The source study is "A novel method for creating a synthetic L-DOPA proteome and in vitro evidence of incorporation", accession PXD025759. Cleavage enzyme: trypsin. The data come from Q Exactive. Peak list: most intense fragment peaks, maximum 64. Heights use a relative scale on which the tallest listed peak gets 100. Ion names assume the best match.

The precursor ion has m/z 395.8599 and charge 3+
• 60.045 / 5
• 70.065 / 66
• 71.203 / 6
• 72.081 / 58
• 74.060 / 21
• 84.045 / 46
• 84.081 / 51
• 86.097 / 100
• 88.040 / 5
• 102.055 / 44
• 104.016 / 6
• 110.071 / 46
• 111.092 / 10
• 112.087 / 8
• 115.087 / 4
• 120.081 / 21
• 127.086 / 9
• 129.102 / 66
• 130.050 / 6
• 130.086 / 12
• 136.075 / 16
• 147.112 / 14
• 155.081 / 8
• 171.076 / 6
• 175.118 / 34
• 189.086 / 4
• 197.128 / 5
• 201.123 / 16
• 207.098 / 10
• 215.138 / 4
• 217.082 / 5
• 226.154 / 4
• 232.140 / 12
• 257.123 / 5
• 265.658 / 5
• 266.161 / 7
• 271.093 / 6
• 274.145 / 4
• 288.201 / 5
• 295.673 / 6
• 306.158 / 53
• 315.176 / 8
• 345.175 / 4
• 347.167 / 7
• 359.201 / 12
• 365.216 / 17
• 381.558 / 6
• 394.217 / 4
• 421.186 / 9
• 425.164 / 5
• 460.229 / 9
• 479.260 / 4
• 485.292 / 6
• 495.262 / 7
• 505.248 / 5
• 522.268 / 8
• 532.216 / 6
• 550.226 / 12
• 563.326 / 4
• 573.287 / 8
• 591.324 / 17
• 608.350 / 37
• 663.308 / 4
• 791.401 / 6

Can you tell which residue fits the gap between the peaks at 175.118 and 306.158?
The peaks are 131.040 apart, matching methionine (M) with residue mass 131.040.

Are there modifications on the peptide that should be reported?
Negative.

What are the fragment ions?
175.118 y1 | 306.158 y2 | 421.186 y3 | 550.226 y4 | 663.308 y5 | 266.161 b2 | 394.217 b3 | 532.216 y4-H2O | 505.248 b4-H2O | 84.045 immonium E-H2O | 84.081 immonium K-NH3 | 86.097 immonium L/I | 88.040 immonium D | 102.055 immonium E | 110.071 immonium H | 112.087 immonium R-NH3

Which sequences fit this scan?
HKQELEDMR
Probability correct: 99%
Not ruled out: nothing close

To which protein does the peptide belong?
Coiled-coil domain-containing protein 91 (CCDC91, Q7Z6B0), residues 195 to 203.

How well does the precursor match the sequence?
Against the calculated m/z of 395.8609, the error is -2.5 ppm.